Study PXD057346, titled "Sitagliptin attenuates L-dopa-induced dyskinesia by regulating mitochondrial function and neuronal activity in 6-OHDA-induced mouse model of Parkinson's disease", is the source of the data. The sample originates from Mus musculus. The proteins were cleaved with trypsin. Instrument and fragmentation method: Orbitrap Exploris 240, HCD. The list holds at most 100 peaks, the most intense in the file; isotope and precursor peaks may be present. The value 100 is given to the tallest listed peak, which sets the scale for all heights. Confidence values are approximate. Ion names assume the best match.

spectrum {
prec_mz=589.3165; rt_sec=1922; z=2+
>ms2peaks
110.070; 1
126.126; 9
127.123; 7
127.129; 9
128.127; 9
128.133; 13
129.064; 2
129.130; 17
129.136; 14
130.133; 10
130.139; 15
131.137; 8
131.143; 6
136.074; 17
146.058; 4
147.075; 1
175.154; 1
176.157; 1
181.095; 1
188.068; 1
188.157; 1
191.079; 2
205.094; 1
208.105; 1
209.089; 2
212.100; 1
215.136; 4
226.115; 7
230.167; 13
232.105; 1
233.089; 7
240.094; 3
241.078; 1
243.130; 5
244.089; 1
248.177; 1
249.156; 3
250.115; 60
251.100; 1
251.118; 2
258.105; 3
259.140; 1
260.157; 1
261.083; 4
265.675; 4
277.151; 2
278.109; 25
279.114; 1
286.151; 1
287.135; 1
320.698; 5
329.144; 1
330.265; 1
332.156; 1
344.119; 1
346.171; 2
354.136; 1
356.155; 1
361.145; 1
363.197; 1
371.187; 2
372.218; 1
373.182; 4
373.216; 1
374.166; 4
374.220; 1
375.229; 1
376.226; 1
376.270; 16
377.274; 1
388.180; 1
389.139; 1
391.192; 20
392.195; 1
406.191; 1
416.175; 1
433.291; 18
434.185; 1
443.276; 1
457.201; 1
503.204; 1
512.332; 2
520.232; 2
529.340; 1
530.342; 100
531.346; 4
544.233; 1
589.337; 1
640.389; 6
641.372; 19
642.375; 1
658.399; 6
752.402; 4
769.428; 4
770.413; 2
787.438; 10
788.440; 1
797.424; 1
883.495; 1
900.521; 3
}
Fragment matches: 376.27 (y1), 433.29 (y2), 530.34 (y3), 658.40 (y4), 787.44 (y5), 900.52 (y6), 278.11 (b2), 391.19 (b3), 520.23 (b4), 512.33 (y3-18), 640.39 (y4-18), 641.37 (y4-17), 769.43 (y5-18), 770.41 (y5-17), 883.50 (y6-17), 261.08 (b2-17), 373.18 (b3-18), 374.17 (b3-17), 503.20 (b4-17), 250.12 (a2), 363.20 (a3), 215.14 (internal LE-28), 226.12 (internal QP), 240.09 (internal EQ-18), 243.13 (internal LE), 249.16 (internal YL-28), 258.11 (internal EQ), 277.15 (internal YL), 371.19 (internal LEQ), 388.18 (internal YLE-18), 406.19 (internal YLE), 136.07 (imm Y), 230.17 (whole tag), 126.13 (tag reporter), 127.12 (tag reporter), 127.13 (tag reporter), 128.13 (tag reporter), 128.13 (tag reporter), 129.13 (tag reporter), 129.14 (tag reporter), 130.13 (tag reporter), 130.14 (tag reporter), 131.14 (tag reporter), 131.14 (tag reporter), 251.12 (a2 isotope), 279.11 (b2 isotope), 377.27 (y1 isotope), 392.20 (b3 isotope), 531.35 (y3 isotope), 642.38 (y4-17 isotope), 788.44 (y5 isotope)
Peptide: NYLEQPGK[+229.1629]
Reliability: secure
Chemical formula: C50[13C]4H85N12[15N]O16
Theoretical neutral mass: 1176.6342 Da
Cleavages seen: 6 of 7
Organism: Mus musculus
Precursor neutral mass: 1176.618 Da